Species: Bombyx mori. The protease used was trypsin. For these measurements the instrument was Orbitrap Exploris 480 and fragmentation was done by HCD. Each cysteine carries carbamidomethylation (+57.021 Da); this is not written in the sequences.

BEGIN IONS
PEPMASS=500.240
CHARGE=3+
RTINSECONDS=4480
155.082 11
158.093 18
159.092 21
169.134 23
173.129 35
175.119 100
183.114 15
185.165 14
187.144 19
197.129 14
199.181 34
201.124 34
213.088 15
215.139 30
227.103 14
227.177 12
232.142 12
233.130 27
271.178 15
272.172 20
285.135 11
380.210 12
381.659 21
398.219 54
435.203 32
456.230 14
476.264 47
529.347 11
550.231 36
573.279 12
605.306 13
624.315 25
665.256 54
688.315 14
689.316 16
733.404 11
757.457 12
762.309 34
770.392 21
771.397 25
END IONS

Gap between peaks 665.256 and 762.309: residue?
Subtraction gives 97.053, which matches the residue mass of proline (P) (97.053).

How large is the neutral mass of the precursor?
The m/z less the proton mass (1.00728), all multiplied by 3, is 1497.698 Da.

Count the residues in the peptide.
Residues: 12.

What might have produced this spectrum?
{"LFHPELPDDMER": "99%"}

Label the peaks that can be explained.
| m/z | ion |
|---|---|
| 175.119 | y1 |
| 398.219 | b3 |
| 665.256 | y5 |
| 550.231 | y4 |
| 762.309 | y6 |
| 435.203 | y3 |
| 624.315 | b5 |
| 381.659 | y6²⁺ |
| 158.093 | y1-NH3 |
| 213.088 | internal PD |
| 227.103 | internal PE |
| 380.210 | b3-H2O |
| 285.135 | internal FH |

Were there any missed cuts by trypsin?
No, none.

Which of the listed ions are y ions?
y1, y3, y4, y5 and y6.